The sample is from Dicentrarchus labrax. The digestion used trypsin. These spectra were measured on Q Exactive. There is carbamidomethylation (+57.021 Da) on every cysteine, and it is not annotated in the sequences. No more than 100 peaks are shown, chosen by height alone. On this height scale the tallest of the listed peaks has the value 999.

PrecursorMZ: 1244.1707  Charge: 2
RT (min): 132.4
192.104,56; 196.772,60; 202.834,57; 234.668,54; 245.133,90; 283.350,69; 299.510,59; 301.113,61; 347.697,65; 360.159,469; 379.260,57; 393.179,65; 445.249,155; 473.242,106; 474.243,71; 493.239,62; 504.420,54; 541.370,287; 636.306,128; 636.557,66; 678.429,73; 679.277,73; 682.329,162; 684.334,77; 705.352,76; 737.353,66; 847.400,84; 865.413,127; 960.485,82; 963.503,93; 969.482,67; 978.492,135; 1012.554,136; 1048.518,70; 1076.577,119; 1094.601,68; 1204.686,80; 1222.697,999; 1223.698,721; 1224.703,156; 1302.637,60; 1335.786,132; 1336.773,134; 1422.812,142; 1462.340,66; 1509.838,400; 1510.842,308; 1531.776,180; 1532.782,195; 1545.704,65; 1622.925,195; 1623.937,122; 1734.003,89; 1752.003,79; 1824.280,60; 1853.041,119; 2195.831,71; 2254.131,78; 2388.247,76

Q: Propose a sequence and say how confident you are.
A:
1. MLDIYTQISSIPIGYNHPALLK - very high

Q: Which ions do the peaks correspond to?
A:
y5: 541.37
y6: 678.43
y9: 1012.55
y11: 1222.70
y12: 1335.79
y13: 1422.81
y14: 1509.84
y15: 1622.93
b2: 245.13
b3: 360.16
b4: 473.24
b5: 636.31
b6: 737.35
b7: 865.41
b8: 978.49
b14: 1532.78
b7-18: 847.40
b8-18: 960.49
a4: 445.25
int. YTQ: 393.18
int. PIGYNH: 682.33
b4 13C: 474.24
y11 13C: 1223.70
y11 13C2: 1224.70
y14 13C: 1510.84
y15 13C: 1623.94